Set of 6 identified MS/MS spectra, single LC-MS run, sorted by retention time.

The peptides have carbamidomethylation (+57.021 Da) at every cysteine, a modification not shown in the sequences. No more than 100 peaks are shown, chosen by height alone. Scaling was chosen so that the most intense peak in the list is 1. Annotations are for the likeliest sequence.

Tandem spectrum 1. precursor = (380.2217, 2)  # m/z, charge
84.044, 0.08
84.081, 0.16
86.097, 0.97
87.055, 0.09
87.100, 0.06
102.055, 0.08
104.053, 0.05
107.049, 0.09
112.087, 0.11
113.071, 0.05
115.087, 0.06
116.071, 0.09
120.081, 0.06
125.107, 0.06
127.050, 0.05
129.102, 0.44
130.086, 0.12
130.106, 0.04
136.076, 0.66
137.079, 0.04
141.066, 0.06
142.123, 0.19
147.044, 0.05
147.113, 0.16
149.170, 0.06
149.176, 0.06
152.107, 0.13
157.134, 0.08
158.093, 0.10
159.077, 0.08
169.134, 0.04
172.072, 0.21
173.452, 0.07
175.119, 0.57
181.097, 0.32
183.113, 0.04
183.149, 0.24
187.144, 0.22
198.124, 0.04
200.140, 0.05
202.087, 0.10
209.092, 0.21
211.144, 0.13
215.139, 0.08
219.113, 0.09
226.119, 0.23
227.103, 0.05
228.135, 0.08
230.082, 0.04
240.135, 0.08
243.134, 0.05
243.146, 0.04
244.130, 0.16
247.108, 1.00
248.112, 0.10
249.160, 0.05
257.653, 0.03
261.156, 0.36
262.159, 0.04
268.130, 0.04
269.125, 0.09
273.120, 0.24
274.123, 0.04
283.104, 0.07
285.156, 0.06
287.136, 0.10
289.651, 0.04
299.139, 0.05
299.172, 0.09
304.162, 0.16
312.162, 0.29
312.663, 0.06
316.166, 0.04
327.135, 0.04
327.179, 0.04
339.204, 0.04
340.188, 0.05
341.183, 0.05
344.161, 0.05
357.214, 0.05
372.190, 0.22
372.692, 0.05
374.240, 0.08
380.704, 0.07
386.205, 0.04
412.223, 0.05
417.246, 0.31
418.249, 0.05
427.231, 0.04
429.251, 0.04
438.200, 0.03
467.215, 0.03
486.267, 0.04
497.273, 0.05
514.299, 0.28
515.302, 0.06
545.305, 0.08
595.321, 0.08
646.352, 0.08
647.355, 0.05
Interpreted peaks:
mz,ion
84.081,immonium K-NH3
86.097,immonium L/I
87.055,immonium N
87.100,immonium L/I 13C
129.102,y1-H2O
130.086,y1-NH3
130.106,y1-H2O 13C
147.113,y1
187.144,a2
215.139,b2
243.146,y2-H2O
244.130,y2-NH3
261.156,y2
262.159,y2 13C
273.120,int(TGN)
274.123,int(TGN) 13C
285.156,int(GNL)
357.214,y3-NH3
374.240,y3
386.205,b4
545.305,y5
595.321,b6-H2O
646.352,y6
647.355,y6 13C
First choice: LTGNLNK (very high)
Precursor mass error: +0.3 ppm; Explained intensity: 30%; Bond coverage: 5 of 6; Source protein: Protein RecA (recA, Q8RFY0); Order not shown by the fragments: G3-N4

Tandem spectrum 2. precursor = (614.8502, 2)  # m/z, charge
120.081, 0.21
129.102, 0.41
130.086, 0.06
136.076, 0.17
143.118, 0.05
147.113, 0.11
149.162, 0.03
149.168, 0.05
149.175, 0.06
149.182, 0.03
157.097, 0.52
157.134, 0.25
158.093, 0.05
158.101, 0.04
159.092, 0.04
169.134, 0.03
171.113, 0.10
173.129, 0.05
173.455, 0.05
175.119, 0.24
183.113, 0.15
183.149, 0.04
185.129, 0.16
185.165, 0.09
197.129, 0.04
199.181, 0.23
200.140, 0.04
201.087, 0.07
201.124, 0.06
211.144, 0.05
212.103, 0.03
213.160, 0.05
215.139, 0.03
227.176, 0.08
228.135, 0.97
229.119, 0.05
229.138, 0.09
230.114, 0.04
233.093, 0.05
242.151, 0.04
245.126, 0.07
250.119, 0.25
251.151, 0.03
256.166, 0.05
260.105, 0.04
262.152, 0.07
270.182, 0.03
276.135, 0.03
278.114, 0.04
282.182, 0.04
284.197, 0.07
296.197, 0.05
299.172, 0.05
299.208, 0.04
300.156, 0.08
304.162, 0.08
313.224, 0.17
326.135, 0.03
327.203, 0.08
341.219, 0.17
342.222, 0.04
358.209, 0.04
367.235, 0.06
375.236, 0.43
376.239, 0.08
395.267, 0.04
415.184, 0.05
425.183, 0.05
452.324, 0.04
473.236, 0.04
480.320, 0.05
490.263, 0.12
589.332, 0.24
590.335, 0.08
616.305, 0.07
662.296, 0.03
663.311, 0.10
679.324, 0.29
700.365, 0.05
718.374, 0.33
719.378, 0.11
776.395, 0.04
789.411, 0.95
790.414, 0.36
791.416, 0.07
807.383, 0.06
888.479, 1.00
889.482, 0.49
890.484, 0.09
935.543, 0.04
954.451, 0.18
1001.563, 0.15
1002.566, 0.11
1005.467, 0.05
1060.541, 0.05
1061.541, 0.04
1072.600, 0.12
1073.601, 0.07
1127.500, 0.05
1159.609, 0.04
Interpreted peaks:
mz,ion
129.102,a2
143.118,int(VA-CO)
157.097,b2
157.134,int(AI-CO)
158.093,y1-NH3
158.101,b2 13C
171.113,int(VA)
173.129,int(LS-CO)
175.119,y1
183.113,int(LS-H2O)
185.129,int(AI)
185.165,int(IV-CO)
200.140,a3
201.087,int(AE)
201.124,int(LS)
213.160,int(IV)
228.135,b3
229.119,int(EV)
229.138,b3 13C
245.126,y2-NH3
262.152,y2
284.197,int(VAI)
300.156,int(VAE)
313.224,a4
341.219,b4
342.222,b4 13C
358.209,y3-NH3
375.236,y3
376.239,y3 13C
415.184,int(AEVD)
473.236,y4-NH3
490.263,y4
589.332,y5
590.335,y5 13C
700.365,y6-H2O
718.374,y6
719.378,y6 13C
789.411,y7
790.414,y7 13C
791.416,y7 13C2
888.479,y8
889.482,y8 13C
890.484,y8 13C2
1001.563,y9
1002.566,y9 13C
1072.600,y10
1073.601,y10 13C
First choice: GVAIVAEVDLSR (very high)
Precursor mass error: +2.9 ppm; Explained intensity: 71%; Bond coverage: 10 of 11; Source protein: Urocanate hydratase (hutU, D5RDU2); Order not shown by the fragments: G1-V2

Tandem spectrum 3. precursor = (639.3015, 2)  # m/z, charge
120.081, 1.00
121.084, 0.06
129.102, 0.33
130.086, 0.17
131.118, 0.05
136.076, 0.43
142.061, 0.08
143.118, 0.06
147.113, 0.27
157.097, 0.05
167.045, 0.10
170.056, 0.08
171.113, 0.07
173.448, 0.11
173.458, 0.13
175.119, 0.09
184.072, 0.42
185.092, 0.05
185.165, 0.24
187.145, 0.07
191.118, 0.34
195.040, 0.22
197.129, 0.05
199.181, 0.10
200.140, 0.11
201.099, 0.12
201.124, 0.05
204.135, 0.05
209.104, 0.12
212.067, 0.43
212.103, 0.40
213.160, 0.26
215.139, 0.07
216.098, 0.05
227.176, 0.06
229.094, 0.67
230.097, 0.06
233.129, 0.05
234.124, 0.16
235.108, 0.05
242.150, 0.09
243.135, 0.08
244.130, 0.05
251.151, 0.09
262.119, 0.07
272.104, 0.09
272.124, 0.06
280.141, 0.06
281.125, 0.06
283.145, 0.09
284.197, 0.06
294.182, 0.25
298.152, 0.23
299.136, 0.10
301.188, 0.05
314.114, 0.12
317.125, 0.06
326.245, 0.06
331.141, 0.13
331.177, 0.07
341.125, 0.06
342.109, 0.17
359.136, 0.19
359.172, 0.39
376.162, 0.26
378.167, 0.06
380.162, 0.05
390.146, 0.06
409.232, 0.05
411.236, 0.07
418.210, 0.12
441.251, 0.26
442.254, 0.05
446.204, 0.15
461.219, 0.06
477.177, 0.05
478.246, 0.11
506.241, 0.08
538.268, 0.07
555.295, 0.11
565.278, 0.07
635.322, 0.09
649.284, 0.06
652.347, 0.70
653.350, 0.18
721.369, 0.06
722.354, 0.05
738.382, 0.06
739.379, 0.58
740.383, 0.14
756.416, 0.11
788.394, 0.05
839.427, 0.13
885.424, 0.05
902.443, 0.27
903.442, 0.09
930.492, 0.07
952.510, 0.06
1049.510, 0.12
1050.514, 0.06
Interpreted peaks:
mz,ion
120.081,immonium F
121.084,immonium F 13C
129.102,y1-H2O
130.086,y1-NH3
136.076,immonium Y
147.113,y1
157.097,int(SP-CO)
185.092,int(SP)
201.099,a2
212.067,b2-NH3
212.103,int(PN)
229.094,b2
230.097,b2 13C
234.124,int(NF-CO)
262.119,int(NF)
281.125,int(SPN-H2O)
294.182,y2
299.136,int(SPN)
359.136,b3-NH3
359.172,int(PNF)
376.162,b3
441.251,y3
442.254,y3 13C
446.204,int(SPNF)
506.241,int(PNFF)
538.268,y4-NH3
555.295,y4
635.322,y5-NH3
652.347,y5
653.350,y5 13C
721.369,y6-H2O
722.354,y6-NH3
739.379,y6
740.383,y6 13C
885.424,y7-NH3
902.443,y7
903.442,y7 13C
1049.510,y8
1050.514,y8 13C
First choice: NNFYSPNFFK (very high)
Precursor mass error: +0.6 ppm; Explained intensity: 59%; Bond coverage: 8 of 9; Source protein: triphosphoribosyl-dephospho-CoA synthase (citG, D5RB18); Order not shown by the fragments: none

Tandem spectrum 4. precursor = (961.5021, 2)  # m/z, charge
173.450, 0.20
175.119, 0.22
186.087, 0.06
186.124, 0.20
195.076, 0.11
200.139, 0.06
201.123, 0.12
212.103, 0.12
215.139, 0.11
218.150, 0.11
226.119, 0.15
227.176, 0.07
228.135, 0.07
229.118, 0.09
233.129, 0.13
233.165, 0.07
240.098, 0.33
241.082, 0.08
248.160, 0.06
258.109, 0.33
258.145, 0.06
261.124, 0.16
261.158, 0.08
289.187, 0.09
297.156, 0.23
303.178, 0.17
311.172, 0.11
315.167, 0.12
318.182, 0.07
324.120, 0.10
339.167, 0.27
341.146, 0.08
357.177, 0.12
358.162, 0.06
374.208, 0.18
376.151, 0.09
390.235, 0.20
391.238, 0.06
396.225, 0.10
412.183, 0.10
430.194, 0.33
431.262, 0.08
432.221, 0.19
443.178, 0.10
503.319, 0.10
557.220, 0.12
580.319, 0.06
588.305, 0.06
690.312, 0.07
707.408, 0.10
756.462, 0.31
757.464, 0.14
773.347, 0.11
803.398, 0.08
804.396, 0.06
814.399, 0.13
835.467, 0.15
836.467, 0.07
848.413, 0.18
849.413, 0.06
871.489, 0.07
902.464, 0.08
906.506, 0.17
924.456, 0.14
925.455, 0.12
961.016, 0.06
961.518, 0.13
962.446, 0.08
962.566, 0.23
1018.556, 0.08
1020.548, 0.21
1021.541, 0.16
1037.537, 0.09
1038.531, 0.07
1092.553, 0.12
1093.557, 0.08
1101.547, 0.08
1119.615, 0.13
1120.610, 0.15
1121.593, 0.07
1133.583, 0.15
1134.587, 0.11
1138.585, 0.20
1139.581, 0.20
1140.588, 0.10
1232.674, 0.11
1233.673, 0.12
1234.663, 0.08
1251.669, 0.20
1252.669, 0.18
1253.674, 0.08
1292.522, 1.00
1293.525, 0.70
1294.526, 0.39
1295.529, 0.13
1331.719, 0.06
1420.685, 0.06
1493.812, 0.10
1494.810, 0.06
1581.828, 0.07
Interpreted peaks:
mz,ion
186.087,int(GAG)
186.124,b2
200.139,y2-H2O
201.123,y2-NH3
218.150,y2
289.187,y3
297.156,b3-H2O
315.167,b3
318.182,int(GFI)
374.208,int(PYL)
376.151,int(DPY)
390.235,y4
391.238,y4 13C
412.183,b4-H2O
430.194,b4
503.319,y5
690.312,b6
707.408,y7
803.398,b7
804.396,b7 13C
835.467,y9
836.467,y9 13C
902.464,b8
906.506,y10
1020.548,y11
1119.615,y12
1120.610,y12 13C
First choice: GKEDPYLVNAGAGFITAAK (very high)
Precursor mass error: -2.5 ppm; Explained intensity: 24%; Bond coverage: 13 of 18; Source protein: 3-oxoacid CoA-transferase, B subunit (dxnH2, D5RCS1); Order not shown by the fragments: G1-K2, P5-Y6, G11-A12, G13-F14, A18-K19

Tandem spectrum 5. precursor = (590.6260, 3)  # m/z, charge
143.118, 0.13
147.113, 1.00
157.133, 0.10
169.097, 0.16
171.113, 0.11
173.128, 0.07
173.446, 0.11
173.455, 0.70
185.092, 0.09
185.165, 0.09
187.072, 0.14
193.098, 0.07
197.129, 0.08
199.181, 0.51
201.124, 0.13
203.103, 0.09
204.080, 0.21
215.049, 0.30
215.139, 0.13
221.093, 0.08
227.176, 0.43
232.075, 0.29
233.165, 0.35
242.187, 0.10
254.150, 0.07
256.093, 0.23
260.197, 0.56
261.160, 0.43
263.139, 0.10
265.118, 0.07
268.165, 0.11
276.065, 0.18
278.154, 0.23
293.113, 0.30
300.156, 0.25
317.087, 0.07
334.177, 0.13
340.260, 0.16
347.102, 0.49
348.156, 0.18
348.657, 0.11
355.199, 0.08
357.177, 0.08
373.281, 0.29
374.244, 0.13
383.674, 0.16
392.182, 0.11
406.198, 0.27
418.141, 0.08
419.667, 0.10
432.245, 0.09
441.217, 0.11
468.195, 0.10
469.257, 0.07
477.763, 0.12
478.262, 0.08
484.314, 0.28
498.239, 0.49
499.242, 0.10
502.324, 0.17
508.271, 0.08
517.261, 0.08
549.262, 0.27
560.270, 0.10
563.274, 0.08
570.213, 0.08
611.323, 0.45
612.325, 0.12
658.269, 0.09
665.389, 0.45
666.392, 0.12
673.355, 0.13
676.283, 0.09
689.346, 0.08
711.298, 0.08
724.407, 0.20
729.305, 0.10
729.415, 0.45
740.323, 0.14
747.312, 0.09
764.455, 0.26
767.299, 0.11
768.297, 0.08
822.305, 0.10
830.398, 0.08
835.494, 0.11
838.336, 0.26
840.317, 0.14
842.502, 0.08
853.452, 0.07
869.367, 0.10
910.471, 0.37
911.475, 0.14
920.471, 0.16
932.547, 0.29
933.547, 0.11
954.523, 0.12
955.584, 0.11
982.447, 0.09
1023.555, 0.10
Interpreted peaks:
mz,ion
147.113,y1
185.092,b2-H2O
203.103,b2
278.154,y2
300.156,int(LGE)
334.177,int(LGY)
441.217,y3
498.239,y4
499.242,y4 13C
611.323,y5
612.325,y5 13C
658.269,b6-H2O
676.283,b6
724.407,y6
729.305,b7-H2O
747.312,b7
853.452,y7
910.471,y8
911.475,y8 13C
1023.555,y9
First choice: TTEENTALGEILGYMK (very high)
Precursor mass error: +0.5 ppm; Explained intensity: 24%; Bond coverage: 11 of 15; Source protein: Ankyrin repeat protein (HMPREF0397_0783, D5RC48); Order not shown by the fragments: E3-T6

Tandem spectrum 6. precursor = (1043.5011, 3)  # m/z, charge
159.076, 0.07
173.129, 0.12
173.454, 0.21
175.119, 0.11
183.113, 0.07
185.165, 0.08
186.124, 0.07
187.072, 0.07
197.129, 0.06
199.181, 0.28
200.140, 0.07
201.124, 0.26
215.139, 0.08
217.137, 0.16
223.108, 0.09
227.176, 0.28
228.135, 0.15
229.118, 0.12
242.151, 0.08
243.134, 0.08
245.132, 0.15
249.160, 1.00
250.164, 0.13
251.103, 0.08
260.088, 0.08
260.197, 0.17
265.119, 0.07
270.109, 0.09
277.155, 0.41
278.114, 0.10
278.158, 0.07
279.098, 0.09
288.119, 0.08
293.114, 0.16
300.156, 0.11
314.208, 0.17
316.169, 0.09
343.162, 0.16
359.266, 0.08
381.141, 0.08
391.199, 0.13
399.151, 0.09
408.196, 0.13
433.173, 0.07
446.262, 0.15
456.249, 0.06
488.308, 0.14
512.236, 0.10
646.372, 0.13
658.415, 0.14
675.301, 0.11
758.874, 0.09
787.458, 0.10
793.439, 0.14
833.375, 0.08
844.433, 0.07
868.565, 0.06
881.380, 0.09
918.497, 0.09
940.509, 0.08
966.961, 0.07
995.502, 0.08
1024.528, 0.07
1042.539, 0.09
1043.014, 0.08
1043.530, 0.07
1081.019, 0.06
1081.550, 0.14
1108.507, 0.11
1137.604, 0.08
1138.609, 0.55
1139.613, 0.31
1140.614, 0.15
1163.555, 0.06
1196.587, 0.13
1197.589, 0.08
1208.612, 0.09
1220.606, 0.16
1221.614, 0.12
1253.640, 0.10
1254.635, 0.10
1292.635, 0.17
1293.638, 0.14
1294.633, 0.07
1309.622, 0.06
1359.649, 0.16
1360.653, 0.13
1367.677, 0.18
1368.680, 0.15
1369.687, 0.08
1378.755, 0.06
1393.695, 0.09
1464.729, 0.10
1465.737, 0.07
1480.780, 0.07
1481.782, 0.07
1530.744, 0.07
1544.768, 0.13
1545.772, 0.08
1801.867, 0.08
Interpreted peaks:
mz,ion
249.160,a2
250.164,a2 13C
260.197,y2
270.109,int(EGT-H2O)
277.155,b2
278.158,b2 13C
288.119,int(EGT)
300.156,int(EGI)
359.266,y3
391.199,int(LYN)
488.308,y4
658.415,y6
675.301,b6-H2O
787.458,y7
918.497,y8
966.961,b16++
1196.587,b10
1197.589,b10 13C
1309.622,b11-H2O
1359.649,y11
1360.653,y11 13C
1544.768,y13
1545.772,y13 13C
1801.867,y15
First choice: LYEGTELYNLMQEGKYDYMEGIEVLK (very high)
Precursor mass error: +1.4 ppm; Explained intensity: 30%; Bond coverage: 12 of 25; Source protein: Radical SAM domain protein (HMPREF0397_0692, D5RBV7); Order not shown by the fragments: L1-Y2, E3-L10, Q12-E13, G14-K15, D17-Y18, G21-I22, L25-K26

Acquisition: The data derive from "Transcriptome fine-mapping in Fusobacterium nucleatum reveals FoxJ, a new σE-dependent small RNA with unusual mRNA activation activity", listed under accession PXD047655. Derived from Fusobacterium nucleatum subsp. nucleatum ATCC 23726. Conditions of this sample: strain: ATCC 23726; material: cells; genome: NZ_CP028109.1. Digestion enzyme: trypsin. MS2 spectra: HCD, acquired on Orbitrap Fusion.